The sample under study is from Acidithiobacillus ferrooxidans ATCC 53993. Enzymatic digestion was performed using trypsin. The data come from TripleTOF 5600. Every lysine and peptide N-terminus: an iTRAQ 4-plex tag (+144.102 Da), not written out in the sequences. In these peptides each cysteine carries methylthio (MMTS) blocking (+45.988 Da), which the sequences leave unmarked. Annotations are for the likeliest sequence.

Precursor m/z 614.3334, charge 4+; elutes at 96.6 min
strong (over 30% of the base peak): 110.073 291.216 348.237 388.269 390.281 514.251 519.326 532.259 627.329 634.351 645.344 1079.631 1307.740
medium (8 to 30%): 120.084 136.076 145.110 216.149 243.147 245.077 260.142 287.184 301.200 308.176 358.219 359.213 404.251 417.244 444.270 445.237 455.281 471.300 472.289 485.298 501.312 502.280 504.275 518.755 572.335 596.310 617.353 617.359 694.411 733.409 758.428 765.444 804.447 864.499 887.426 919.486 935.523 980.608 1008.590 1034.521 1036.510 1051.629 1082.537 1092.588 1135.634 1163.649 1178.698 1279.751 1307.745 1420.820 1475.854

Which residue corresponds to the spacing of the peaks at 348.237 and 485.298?
gap=137.061; residue=histidine (H); residue mass=137.059

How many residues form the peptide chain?
21 residues in total.

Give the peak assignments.
immonium H: 110.073
immonium F: 120.084
intact tag: 145.110
b1: 216.149
y3++: 243.147
b2: 287.184
y1: 291.216
y2: 348.237
b3: 358.219
b8++: 455.281
b4: 471.300
y3: 485.298
b15-NH3++: 804.447
y7: 887.426
a9: 980.608
b9: 1008.590
y8: 1034.521
b10: 1079.631
b11: 1178.698
a12: 1279.751
b12: 1307.745
b13: 1420.820

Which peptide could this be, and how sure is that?
AAAIARPNVAVELFGSEEHGK, probability 99%

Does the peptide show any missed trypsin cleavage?
Zero.

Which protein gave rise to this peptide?
Sigma-54-dependent Fis family transcriptional regulator (DN052_12855, A0A2W1K1L6), residues 200 to 220.

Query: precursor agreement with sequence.
The error is -9.2 ppm relative to the theoretical m/z of 614.3390.